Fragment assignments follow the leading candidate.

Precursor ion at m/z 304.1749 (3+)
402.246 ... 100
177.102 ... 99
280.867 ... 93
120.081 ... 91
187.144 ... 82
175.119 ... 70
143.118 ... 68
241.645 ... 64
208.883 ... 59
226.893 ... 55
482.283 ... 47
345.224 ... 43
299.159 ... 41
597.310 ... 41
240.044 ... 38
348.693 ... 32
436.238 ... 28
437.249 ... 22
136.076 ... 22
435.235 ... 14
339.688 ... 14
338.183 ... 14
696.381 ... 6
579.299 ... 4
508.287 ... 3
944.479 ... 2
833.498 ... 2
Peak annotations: 175.12: y1 | 345.22: y3 | 482.28: y4 | 241.65: y4^2+ | 597.31: y5 | 299.16: y5^2+ | 696.38: y6 | 348.69: y6^2+ | 579.30: y5-H2O | 339.69: y6-H2O^2+ | 187.14: a2
Potential peptides:
1) TLVDHGIR: 0.99
Mods: none; Molecular formula: C39H67N13O12; Precursor mass error: -0.4 ppm; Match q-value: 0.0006; Source protein: Acetyl-CoA carboxylase 1 (ACACA, Q13085); Position in protein: 1318-1325; Species: Homo sapiens; Measured neutral mass: 909.503 Da; Cleavage: one end was not made by the enzyme; Order not shown by the fragments: T1-L2, G6-I7

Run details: Material from Homo sapiens was analysed. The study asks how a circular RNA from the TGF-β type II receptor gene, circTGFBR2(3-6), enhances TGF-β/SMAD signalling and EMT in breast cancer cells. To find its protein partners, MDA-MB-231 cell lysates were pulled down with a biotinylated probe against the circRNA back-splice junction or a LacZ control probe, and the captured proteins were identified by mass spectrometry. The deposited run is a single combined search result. The sample: strain: MDA-MB-231; material: cell lysate; extract: RNA pull-down with biotinylated antisense probe, on-bead tryptic digest. Peptides were produced with trypsin as the protease. The instrument in this experiment was Orbitrap Exploris 480; ions were fragmented by HCD.